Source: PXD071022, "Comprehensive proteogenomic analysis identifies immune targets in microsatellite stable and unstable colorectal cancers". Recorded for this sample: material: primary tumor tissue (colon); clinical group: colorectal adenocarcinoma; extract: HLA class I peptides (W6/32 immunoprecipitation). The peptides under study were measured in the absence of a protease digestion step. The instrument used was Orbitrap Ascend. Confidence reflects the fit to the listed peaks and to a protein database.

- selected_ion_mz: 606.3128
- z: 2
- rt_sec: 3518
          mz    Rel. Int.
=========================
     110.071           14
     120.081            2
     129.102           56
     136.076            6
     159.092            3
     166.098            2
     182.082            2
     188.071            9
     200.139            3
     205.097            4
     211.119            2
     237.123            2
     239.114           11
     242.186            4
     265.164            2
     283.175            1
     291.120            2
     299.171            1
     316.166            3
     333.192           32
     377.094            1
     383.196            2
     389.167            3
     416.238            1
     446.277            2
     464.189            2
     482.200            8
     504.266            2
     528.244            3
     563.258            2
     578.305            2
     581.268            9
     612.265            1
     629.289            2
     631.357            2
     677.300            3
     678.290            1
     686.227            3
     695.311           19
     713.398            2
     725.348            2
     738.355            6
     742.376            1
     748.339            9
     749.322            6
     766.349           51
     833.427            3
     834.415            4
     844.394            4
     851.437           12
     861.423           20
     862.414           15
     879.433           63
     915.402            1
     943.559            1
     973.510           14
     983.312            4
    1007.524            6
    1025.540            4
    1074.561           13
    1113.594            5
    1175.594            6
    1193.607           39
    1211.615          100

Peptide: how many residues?
Length: 10 residues.

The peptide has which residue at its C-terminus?
W (tryptophan).

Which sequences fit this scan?
HTNEVNAIKW (0.99)

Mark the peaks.
y1 205.097, y2 333.192, y3 446.277, y5 631.357, y8 973.510, y9 1074.561, b2 239.114, b4 482.200, b5 581.268, b6 695.311, b7 766.349, b8 879.433, b9 1007.524, b9++ 504.266, y2-NH3 316.166, y6-NH3 713.398, b4-H2O 464.189, b5-H2O 563.258, b6-H2O 677.300, b6-NH3 678.290, b7-H2O 748.339, b7-NH3 749.322, b8-H2O 861.423, b8-NH3 862.414, a2 211.119, a7 738.355, a8 851.437, precursor 1211.615, IK internal 242.186, NAI internal 299.171, immonium H 110.071, immonium W 159.092

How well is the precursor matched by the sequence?
The calculated m/z comes out at 606.3120, for an error of +1.3 ppm.

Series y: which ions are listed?
y1, y2, y3, y5, y8 and y9.